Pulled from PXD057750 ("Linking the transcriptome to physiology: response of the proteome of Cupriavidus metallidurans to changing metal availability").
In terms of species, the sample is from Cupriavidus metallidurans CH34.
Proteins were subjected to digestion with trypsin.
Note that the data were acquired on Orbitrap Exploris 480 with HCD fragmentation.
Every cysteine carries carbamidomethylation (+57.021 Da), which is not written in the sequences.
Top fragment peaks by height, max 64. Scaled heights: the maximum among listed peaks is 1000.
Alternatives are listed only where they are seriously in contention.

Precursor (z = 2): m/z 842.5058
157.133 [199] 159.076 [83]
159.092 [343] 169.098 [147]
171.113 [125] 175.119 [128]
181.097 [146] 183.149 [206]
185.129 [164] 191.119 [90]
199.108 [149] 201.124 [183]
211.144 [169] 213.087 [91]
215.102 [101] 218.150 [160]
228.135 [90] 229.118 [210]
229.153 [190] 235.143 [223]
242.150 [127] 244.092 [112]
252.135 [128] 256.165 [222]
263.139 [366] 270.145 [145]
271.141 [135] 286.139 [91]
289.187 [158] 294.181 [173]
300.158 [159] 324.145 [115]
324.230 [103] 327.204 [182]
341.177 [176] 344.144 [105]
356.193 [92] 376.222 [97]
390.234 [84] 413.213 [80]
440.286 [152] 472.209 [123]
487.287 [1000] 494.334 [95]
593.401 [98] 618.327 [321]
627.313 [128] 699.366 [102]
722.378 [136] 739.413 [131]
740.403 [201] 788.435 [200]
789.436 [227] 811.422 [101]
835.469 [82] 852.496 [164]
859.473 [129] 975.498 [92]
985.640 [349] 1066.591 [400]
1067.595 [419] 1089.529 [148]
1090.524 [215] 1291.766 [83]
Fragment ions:
ion	m/z
b_2	263.139
y_9	985.640
W immonium	159.092
a_2	235.143
y_2	294.181
b_5	699.366
b_3	376.222
b_11	1291.766
Peptide call: YVIWHPILLGVVFK
Confidence: 0.90
Not ruled out: none found
Chemical formula: C87H130N18O16; Calculated mass: 1682.9912 Da; Measured neutral mass: 1682.997 Da